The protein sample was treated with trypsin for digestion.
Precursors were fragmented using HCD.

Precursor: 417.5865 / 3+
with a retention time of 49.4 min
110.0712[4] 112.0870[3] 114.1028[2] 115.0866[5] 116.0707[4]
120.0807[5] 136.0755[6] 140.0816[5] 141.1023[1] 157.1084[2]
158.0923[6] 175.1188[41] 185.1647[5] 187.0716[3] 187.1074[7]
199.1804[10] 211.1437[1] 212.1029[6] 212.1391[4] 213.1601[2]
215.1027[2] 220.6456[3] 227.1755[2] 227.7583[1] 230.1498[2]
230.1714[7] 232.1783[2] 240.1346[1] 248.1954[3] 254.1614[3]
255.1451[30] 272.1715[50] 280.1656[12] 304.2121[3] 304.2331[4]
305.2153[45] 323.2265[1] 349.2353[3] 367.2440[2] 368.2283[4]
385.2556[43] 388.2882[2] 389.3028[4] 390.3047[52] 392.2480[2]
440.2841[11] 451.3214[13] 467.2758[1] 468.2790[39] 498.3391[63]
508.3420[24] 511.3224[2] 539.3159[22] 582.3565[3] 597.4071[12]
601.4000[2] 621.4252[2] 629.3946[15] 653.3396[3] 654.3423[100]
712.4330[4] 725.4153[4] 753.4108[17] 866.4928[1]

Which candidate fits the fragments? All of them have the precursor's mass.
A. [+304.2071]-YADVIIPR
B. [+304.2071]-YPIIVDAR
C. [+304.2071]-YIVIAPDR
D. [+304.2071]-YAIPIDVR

Option: A; peptide: [+304.2071]-YADVIIPR.

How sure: 99%
Assignments:
- 654.3423: b3
- 498.3391: y4
- 272.1715: y2
- 305.2153: whole tag
- 385.2556: y3
- 175.1188: y1
- 468.2790: b1
- 255.1451: y2-NH3
- 539.3159: b2
- 753.4108: b4
- 597.4071: y5
- 440.2841: a1
- 199.1804: internal II-CO
- 187.1074: internal DV-CO
- 136.0755: immonium Y
- 158.0923: y1-NH3
- 185.1647: internal VI-CO
- 712.4330: y6
- 725.4153: a4
- 368.2283: y3-NH3
- 112.0870: immonium R-NH3
- 254.1614: y2-H2O
- 187.0716: internal AD
- 227.1755: internal II
- 511.3224: a2
- 215.1027: internal DV
- 213.1601: internal VI
- 157.1084: y1-H2O
- 367.2440: y3-H2O
- 866.4928: b5
- 211.1437: internal IP